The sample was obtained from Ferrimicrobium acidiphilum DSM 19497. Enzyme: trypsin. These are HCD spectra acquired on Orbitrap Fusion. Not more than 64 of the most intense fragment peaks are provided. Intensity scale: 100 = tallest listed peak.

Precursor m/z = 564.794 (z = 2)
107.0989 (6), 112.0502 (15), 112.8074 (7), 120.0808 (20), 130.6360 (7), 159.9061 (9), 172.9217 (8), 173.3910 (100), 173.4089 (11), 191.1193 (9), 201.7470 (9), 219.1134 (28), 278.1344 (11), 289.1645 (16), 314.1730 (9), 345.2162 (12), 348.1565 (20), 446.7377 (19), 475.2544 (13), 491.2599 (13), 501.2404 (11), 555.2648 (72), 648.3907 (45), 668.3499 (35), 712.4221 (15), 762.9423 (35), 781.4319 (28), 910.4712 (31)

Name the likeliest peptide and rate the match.
FAELIHENR [very high]

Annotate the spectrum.
imm. F (120.0808), a(2) (191.1193), b(2) (219.1134), y(4)^2 (278.1344), y(2) (289.1645), internal-AEL (314.1730), b(3) (348.1565), y(7)-H2O^2 (446.7377), y(8)^2 (491.2599), y(4) (555.2648), y(5) (668.3499), y(6) (781.4319), y(7) (910.4712)